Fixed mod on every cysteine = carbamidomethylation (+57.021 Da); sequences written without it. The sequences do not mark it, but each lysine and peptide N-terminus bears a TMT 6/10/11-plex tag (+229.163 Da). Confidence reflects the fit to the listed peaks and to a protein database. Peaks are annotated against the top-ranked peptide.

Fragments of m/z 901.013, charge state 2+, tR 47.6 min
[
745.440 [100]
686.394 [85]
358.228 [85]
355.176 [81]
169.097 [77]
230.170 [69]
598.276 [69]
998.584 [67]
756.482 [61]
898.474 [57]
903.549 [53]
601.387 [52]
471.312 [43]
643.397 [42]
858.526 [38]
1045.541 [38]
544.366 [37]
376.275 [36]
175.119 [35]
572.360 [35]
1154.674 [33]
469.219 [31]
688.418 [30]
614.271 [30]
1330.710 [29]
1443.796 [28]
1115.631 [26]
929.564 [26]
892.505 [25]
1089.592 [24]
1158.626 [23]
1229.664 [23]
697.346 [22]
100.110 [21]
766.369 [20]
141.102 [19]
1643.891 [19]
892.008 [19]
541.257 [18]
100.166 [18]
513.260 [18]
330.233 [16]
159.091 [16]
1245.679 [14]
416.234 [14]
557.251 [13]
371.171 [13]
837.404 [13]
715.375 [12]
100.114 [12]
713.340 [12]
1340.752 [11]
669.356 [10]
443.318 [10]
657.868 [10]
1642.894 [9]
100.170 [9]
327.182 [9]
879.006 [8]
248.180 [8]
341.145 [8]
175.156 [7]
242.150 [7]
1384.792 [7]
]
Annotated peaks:
175.119 y_1
230.170 whole tag
242.150 internal-AGL
330.233 a_1
341.145 internal-PDQ
358.228 b_1
443.318 a_2
471.312 b_2
544.366 a_3
572.360 b_3
643.397 b_4
686.394 y_7
756.482 b_5
892.008 prec-H2O^2
892.505 prec-NH3^2
898.474 y_9
903.549 b_6
1045.541 y_10
1115.631 b_8
1158.626 y_11
1229.664 y_12
1330.710 y_13
1443.796 y_14
Proposed sequence: QLTALFPDQAAGLAR
Reliability: near certain, 99%
PTMs: only the fixed ones; Bonds covered: 8 of 14; Precursor neutral mass: 1800.011 Da; Stretches of unproven order: P7-D8, Q9-A14

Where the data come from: The sample material stems from Oceanidesulfovibrio marinus. Peptides were generated by digestion with trypsin. Spectra from Q Exactive Plus, fragmentation method HCD.